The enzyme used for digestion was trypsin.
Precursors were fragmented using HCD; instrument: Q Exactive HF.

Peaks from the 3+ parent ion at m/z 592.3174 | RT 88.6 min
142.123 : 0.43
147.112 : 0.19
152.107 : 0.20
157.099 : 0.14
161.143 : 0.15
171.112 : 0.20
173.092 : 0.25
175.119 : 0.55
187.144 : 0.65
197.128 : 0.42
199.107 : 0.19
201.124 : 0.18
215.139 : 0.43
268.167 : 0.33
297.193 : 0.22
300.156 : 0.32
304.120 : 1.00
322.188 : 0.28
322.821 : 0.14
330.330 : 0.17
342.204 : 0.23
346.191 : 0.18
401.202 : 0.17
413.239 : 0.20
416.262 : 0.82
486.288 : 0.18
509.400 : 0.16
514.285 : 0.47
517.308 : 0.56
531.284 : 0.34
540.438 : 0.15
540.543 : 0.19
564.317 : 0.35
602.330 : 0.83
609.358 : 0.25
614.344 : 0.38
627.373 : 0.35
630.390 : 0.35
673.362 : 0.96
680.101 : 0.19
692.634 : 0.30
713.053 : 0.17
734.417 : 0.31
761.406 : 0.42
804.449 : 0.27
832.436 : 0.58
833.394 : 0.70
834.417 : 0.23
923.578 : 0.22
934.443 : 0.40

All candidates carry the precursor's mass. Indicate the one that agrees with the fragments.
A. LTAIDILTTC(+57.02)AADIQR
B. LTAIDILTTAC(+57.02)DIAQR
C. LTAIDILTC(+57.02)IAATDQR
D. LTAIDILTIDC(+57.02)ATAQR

The answer is A, LTAIDILTTC(+57.02)AADIQR. Matched b and y ion counts: 10 for A, 7 for B, 5 for C and 5 for D.

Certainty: 99%
Fragment assignments: 175.119 (y1+), 416.262 (y3+), 531.284 (y4+), 602.330 (y5+), 673.362 (y6+), 833.394 (y7+), 934.443 (y8+), 215.139 (b2+), 514.285 (b5+), 627.373 (b6+), 197.128 (b2-H2O+), 268.167 (b3-H2O+), 609.358 (b6-H2O+), 187.144 (a2+), 173.092 (internal TA), 300.156 (internal AID), 342.204 (internal IDI), 401.202 (internal TAID), 413.239 (internal AIDI)
Apparently also in the isolation window: RNPFVFAPTLLTVAAR [z=3] - 517.308 (y5+), 614.344 (b5+), 630.390 (y6+), 761.406 (b6+)